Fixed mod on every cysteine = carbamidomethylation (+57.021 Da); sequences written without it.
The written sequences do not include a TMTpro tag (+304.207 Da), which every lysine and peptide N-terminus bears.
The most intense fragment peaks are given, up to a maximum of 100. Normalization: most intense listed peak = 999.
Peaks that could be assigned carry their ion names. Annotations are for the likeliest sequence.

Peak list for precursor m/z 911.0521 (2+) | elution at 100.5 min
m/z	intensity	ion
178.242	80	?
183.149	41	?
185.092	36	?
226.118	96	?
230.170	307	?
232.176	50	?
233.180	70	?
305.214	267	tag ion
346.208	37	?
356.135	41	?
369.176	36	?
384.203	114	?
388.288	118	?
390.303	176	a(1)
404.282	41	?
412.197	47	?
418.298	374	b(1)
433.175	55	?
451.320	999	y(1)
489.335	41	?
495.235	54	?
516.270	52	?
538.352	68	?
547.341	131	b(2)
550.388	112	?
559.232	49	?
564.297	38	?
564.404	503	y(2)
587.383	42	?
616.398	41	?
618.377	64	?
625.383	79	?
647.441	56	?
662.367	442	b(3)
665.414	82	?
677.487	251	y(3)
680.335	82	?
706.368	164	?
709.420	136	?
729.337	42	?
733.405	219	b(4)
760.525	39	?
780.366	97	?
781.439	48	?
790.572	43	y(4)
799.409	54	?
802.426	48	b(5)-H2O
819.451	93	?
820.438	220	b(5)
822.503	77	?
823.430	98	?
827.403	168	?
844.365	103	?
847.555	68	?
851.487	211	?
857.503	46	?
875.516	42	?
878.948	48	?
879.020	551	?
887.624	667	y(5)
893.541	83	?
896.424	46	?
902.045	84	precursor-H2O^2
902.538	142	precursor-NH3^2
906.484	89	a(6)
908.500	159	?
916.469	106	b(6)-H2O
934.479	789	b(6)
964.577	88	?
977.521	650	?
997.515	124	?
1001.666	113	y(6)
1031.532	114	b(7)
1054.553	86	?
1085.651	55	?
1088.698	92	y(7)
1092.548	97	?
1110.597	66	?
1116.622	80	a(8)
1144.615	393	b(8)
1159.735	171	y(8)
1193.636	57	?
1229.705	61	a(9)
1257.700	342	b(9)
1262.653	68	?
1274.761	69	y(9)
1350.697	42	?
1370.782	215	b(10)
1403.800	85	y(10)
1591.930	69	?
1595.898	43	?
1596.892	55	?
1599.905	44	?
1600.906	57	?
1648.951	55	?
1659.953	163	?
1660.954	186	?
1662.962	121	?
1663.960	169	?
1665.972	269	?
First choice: IEDASNPLLLK
Confidence: 99%
Calculated mass: 1820.0904 Da
Bonds covered: 10 of 10
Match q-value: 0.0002
Protein: MAP kinase-activated protein kinase 2 (MAPKAPK2, P49137)
Species: Homo sapiens

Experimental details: The material is from Homo sapiens. The peptides come from proteins digested with trypsin. Acquisition details: instrument Orbitrap Fusion Lumos, fragmentation HCD.